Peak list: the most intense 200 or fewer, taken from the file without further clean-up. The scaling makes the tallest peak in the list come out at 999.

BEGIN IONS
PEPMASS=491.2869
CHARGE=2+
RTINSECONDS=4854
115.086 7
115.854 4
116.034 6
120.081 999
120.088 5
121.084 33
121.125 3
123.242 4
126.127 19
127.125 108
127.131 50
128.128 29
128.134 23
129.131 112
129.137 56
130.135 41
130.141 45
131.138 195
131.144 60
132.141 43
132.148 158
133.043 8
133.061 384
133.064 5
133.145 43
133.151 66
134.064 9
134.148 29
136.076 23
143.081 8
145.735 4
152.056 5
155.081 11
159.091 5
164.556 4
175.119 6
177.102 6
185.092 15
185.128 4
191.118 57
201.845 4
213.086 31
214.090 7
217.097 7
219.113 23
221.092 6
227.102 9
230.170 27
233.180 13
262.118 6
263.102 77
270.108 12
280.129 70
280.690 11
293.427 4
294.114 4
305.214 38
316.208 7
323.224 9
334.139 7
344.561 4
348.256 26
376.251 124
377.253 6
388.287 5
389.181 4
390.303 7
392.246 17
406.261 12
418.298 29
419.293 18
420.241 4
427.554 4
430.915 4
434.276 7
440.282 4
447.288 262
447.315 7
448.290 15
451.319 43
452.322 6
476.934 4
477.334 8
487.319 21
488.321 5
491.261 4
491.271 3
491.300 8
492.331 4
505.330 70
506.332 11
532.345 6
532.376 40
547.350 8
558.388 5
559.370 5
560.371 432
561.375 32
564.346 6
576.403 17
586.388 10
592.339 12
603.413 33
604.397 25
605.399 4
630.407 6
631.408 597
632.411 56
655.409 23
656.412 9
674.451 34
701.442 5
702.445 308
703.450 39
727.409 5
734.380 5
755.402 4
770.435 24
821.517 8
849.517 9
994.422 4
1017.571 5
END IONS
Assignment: [TMTpro]-AALAAFN [95%]
Molecular formula: C39[13C]7H73N9[15N]2O12; Calculated mass: 980.5616 Da; Mass error: -2.4 ppm; Taxon: Homo sapiens; Termini: one end was not made by the enzyme
Matched peaks:
* 115.086 = int. AA-CO
* 116.034 = y1-NH3
* 120.081 = F immonium
* 121.084 = F immonium M+1
* 126.127 = reporter ion
* 127.125 = reporter ion
* 127.131 = reporter ion
* 128.128 = reporter ion
* 128.134 = reporter ion
* 129.131 = reporter ion
* 129.137 = reporter ion
* 130.135 = reporter ion
* 130.141 = reporter ion
* 131.138 = reporter ion
* 131.144 = reporter ion
* 132.141 = reporter ion
* 132.148 = reporter ion
* 133.145 = reporter ion
* 133.151 = reporter ion
* 134.148 = reporter ion
* 143.081 = int. AA
* 185.128 = int. AL
* 191.118 = int. AF-CO
* 219.113 = int. AF
* 262.118 = y2-H2O
* 263.102 = y2-NH3
* 280.129 = y2
* 305.214 = cleaved tag
* 334.139 = y3-NH3
* 348.256 = a1
* 376.251 = b1
* 377.253 = b1 M+1
* 419.293 = a2
* 447.288 = b2
* 448.290 = b2 M+1
* 532.376 = a3
* 560.371 = b3
* 561.375 = b3 M+1
* 603.413 = a4
* 631.408 = b4
* 632.411 = b4 M+1
* 674.451 = a5
* 702.445 = b5
* 703.450 = b5 M+1
* 821.517 = a6
* 849.517 = b6

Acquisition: In terms of species, the sample is from Homo sapiens. Protease for the digest: trypsin. The instrument in this experiment was Orbitrap Exploris 480; ions were fragmented by HCD.